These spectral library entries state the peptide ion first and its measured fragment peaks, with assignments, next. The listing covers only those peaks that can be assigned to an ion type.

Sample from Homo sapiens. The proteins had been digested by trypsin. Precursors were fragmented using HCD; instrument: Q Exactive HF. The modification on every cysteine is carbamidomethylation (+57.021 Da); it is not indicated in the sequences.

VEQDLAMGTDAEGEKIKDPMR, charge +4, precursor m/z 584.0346
picco 101.071: 59 Imm-Q, picco 102.055: 81 Imm-E, picco 104.053: 451 Imm-M, picco 131.082: 52 int GT-CO,
picco 159.077: 64 int GT, picco 175.119: 146 y1, picco 201.124: 455 a2, picco 217.082: 49 int TD,
picco 229.119: 295 b2, picco 240.098: 75 int EQ-H2O, picco 244.093: 142 int QD, picco 258.107: 45 int EQ,
picco 300.155: 130 int DLA, picco 340.151: 79 b3-NH3, picco 355.125: 119 int EQD-H2O, picco 357.177: 103 b3,
picco 373.135: 78 int EQD, picco 403.212: 1000 y3, picco 472.204: 122 b4, picco 518.242: 113 y4,
picco 537.292: 147 y9++, picco 559.941: 42 y15+++, picco 592.807: 40 y10-H2O++, picco 601.814: 115 y10++,
picco 628.329: 51 y5-H2O, picco 637.331: 256 y11++, picco 646.334: 113 y5, picco 656.325: 163 b6,
picco 694.847: 286 y12++, picco 745.366: 176 y13++, picco 759.417: 112 y6, picco 764.873: 195 y14-H2O++,
picco 765.378: 206 y14-NH3++, picco 773.881: 688 y14++, picco 830.396: 105 y15-H2O++, picco 830.900: 124 y15-H2O++ 13C,
picco 839.402: 273 y15++, picco 865.915: 91 y16-H2O++, picco 874.921: 190 y16++, picco 887.508: 41 y7,
picco 931.456: 44 y17++
ID confidence: 0.99

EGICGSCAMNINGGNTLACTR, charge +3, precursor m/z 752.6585
picco 102.055: 68 a1, picco 104.053: 343 Imm-M, picco 133.043: 290 Imm-C(cam), picco 172.072: 92 int NG,
picco 175.119: 205 y1, picco 187.071: 193 b2, picco 200.140: 163 int NI-CO, picco 228.135: 115 int NI,
picco 246.090: 195 int MN, picco 276.167: 129 y2, picco 282.146: 86 b3-H2O, picco 300.154: 130 b3,
picco 305.092: 78 int CGS, picco 317.130: 70 int AMN, picco 419.172: 91 y3-NH3, picco 436.197: 290 y3,
picco 442.176: 82 b4-H2O, picco 460.189: 97 b4, picco 507.234: 864 y4, picco 620.318: 561 y5,
picco 721.370: 421 y6, picco 817.298: 92 b8-H2O, picco 835.302: 232 b8, picco 892.431: 228 y8,
picco 932.423: 116 y9-NH3, picco 949.455: 718 y9, picco 966.355: 125 b9, picco 1045.485: 86 y10-H2O,
picco 1046.469: 245 y10-NH3, picco 1063.503: 1000 y10, picco 1080.388: 288 b10, picco 1176.579: 76 y11
ID confidence: 0.99

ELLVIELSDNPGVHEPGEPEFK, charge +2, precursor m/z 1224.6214
picco 129.103: 59 y1-H2O, picco 147.112: 65 y1, picco 185.165: 84 int LV-CO, picco 213.160: 104 int LV,
picco 215.140: 120 a2, picco 243.134: 468 b2, picco 294.181: 218 y2, picco 326.245: 65 int LLV,
picco 338.211: 167 b3-H2O, picco 342.202: 118 int VIE, picco 356.218: 708 b3, picco 427.291: 110 a4,
picco 437.276: 131 b4-H2O, picco 455.286: 520 b4, picco 520.277: 615 y4, picco 568.373: 181 b5,
picco 679.407: 59 b6-H2O, picco 697.416: 294 b6, picco 785.387: 58 y7-H2O, picco 803.392: 1000 y7,
picco 810.498: 108 b7, picco 819.877: 65 y15++, picco 914.418: 74 y8-H2O, picco 932.437: 165 y8,
picco 997.479: 101 y18++, picco 1047.019: 69 y19++, picco 1069.497: 272 y9, picco 1103.556: 53 y20++,
picco 1215.614: 62 prec-H2O++, picco 1216.108: 136 prec-NH3++, picco 1322.641: 450 y12, picco 1436.680: 220 y13,
picco 1516.781: 103 b14, picco 1551.703: 101 y14, picco 1638.744: 250 y15, picco 1645.828: 194 b15,
picco 1751.831: 148 y16, picco 1880.877: 215 y17, picco 1928.949: 154 b18, picco 1993.944: 114 y18
ID confidence: 0.99

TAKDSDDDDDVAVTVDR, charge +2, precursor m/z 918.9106
picco 145.098: 178 a2, picco 173.093: 120 b2, picco 175.119: 795 y1, picco 200.139: 149 int AK,
picco 244.130: 130 int KD, picco 290.144: 115 y2, picco 301.189: 151 b3, picco 389.213: 200 y3,
picco 398.204: 133 b4-H2O, picco 416.216: 528 b4, picco 429.214: 88 y8-NH3++, picco 490.263: 831 y4,
picco 503.242: 175 b5, picco 589.329: 176 y5, picco 618.278: 131 b6, picco 660.363: 567 y6,
picco 733.302: 150 b7, picco 759.445: 434 y7, picco 823.871: 118 y15-H2O++, picco 824.357: 111 y15-NH3++,
picco 832.868: 1000 y15++, picco 868.385: 166 y16++, picco 874.462: 216 y8, picco 909.909: 323 prec-H2O++,
picco 989.491: 285 y9, picco 1078.396: 99 b10, picco 1104.515: 393 y10, picco 1177.467: 155 b11,
picco 1219.537: 408 y11, picco 1248.502: 106 b12, picco 1334.572: 306 y12, picco 1421.604: 556 y13,
picco 1536.627: 998 y14, picco 1664.715: 120 y15
ID confidence: 0.99